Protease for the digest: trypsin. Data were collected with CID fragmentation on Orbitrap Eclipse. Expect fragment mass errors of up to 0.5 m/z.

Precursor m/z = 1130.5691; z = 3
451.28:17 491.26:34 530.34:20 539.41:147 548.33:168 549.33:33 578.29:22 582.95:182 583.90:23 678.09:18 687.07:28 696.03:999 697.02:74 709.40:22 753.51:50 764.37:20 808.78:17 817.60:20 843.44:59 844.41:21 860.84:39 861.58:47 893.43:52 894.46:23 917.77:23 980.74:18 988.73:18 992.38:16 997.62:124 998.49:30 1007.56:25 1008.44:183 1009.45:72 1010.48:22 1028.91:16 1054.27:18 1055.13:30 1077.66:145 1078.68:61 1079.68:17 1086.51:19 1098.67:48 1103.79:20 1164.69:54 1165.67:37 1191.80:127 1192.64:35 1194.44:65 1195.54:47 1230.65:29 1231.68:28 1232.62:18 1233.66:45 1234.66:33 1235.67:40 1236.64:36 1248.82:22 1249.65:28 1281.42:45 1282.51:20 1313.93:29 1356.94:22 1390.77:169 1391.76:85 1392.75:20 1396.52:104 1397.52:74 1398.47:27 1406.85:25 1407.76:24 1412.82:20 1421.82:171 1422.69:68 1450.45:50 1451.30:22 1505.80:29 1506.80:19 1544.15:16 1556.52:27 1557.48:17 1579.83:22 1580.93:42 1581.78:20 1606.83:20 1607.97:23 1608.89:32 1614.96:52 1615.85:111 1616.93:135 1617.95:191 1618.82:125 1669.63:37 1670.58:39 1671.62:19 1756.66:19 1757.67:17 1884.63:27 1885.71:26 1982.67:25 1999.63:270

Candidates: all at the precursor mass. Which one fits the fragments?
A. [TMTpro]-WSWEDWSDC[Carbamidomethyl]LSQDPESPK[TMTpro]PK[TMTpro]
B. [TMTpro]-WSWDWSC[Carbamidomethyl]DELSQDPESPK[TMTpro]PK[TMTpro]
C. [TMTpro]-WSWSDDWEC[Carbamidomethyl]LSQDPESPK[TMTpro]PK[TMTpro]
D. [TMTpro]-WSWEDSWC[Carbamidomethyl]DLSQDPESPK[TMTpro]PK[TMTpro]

Choose A, [TMTpro]-WSWEDWSDC[Carbamidomethyl]LSQDPESPK[TMTpro]PK[TMTpro]. Ion types: b and y; matched: 36 for A, 26 for B, 28 for C and 32 for D.

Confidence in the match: 0.99
Assignments: {"451.28": "y1", "548.33": "y2", "1077.66": "y4", "539.41": "y4^2+", "1164.69": "y5", "582.95": "y5^2+", "1390.77": "y7", "696.03": "y7^2+", "1505.80": "y8", "753.51": "y8^2+", "817.60": "y9^2+", "860.84": "y10^2+", "997.62": "y12^2+", "1055.13": "y13^2+", "1098.67": "y14^2+", "1191.80": "y15^2+", "1406.85": "y18^2+", "491.26": "b1", "578.29": "b2", "764.37": "b3", "893.43": "b4", "1008.44": "b5", "1194.44": "b6", "1281.42": "b7", "1396.52": "b8", "1556.52": "b9", "1669.63": "b10", "1756.66": "b11", "1884.63": "b12", "1999.63": "b13", "1421.82": "b18^2+", "1615.85": "y9-H2O", "1616.93": "y9-NH3", "549.33": "y2 iso1", "894.46": "b4 iso1", "1009.45": "b5 iso1", "1078.68": "y4 iso1", "1165.67": "y5 iso1", "1195.54": "b6 iso1", "1282.51": "b7 iso1", "1391.76": "y7 iso1", "1397.52": "b8 iso1", "1506.80": "y8 iso1", "1557.48": "b9 iso1", "1670.58": "b10 iso1", "1757.67": "b11 iso1", "1885.71": "b12 iso1"}